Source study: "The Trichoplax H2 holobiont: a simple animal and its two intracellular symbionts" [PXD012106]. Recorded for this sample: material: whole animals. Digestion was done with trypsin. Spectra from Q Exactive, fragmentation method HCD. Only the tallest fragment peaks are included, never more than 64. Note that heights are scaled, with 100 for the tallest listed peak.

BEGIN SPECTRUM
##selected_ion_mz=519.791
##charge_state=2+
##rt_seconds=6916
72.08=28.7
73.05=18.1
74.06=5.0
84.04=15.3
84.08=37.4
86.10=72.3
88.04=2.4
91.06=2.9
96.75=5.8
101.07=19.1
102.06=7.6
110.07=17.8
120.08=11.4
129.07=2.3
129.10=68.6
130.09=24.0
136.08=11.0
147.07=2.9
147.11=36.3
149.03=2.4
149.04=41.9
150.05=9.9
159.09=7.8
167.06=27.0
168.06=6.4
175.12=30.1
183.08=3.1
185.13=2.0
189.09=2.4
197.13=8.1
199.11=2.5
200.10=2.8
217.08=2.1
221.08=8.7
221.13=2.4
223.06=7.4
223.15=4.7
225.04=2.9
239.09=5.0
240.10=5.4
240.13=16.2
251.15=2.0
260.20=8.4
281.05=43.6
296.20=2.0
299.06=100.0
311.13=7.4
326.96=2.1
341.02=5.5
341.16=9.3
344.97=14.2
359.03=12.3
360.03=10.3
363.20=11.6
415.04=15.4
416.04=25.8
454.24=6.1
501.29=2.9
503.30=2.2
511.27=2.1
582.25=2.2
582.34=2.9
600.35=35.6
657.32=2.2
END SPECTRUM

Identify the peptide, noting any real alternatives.
[Gln->pyro-Glu]-QAQKPGWLK
Chance of being right: 0.99

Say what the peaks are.
a1 at 84.04, imm. K-NH3 at 84.08, imm. L/I at 86.10, imm. Q at 101.07, y1-H2O at 129.10, y1-NH3 at 130.09, y1 at 147.11, imm. W at 159.09, b2 at 183.08, y2 at 260.20, b3 at 311.13, internal-PGW at 341.16, internal-PGWL at 454.24, y4 at 503.30, precursor-NH3^2 at 511.27, y5 at 600.35

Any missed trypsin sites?
Count: 0.

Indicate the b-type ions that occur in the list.
b2 and b3.